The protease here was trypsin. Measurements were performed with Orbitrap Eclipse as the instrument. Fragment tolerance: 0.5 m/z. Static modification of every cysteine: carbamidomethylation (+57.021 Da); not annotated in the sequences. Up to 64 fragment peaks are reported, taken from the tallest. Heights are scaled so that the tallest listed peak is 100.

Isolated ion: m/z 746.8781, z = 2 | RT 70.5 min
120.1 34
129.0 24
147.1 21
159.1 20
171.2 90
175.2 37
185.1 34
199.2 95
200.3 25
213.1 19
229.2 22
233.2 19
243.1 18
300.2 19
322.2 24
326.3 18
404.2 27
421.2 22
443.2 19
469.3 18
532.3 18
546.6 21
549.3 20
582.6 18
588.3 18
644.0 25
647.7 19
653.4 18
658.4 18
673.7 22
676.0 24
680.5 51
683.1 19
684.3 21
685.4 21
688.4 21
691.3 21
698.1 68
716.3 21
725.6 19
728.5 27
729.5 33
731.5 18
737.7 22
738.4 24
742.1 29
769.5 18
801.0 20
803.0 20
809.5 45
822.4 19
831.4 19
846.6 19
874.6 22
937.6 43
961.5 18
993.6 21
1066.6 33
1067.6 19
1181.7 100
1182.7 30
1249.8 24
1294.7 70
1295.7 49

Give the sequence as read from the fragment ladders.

With m/z 746.8781 and charge 2+, the precursor has a neutral mass of 1491.742 Da.

y ions read from the C-terminal end; the starting point is water plus a proton (19.018):
y1 175.2: +156.2 = R
y2 322.2: +147.0 = F
y4 549.3: +227.1 = a gap (could be A + R, or K/Q + V, or L/I + N, in either order)
y5 680.5: +131.2 = M
y6 809.5: +129.0 = E
y7 937.6: +128.1 = K/Q
y8 1066.6: +129.0 = E
y9 1181.7: +115.1 = D
y10 1294.7: +113.0 = L/I
Subtracting the last y ion from MH+: 198.0 = a gap (could be P + T, or V + V, in either order)

We read the b series from the N-terminus, starting from a proton (1.007):
b2 199.2: +198.2 = a gap (could be P + T, or V + V, in either order)
b(n) 684.3: +485.1 = residues not identified by this step

These steps get as far as [gap 198.2]LDE(K/Q)EM[gap 227.1]FR, leaving the gaps open. Leu and Ile weigh the same, so both are written L.

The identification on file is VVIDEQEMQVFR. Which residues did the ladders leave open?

198.2 = VV (calculated 198.137)
227.1 = QV (calculated 227.127)
Total: 1491.739 Da calculated, 1491.742 Da from the precursor.

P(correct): 99%
Peak assignments: 1181.7: y9 | 199.2: b2 | 171.2: a2 | 1294.7: y10 | 680.5: y5 | 1295.7: y10 13C | 809.5: y6 | 937.6: y7 | 175.2: y1 | 120.1: immonium F | 1066.6: y8 | 1182.7: y9 13C | 322.2: y2 | 684.3: b6 | 549.3: y4 | 1067.6: y8 13C | 469.3: y7²⁺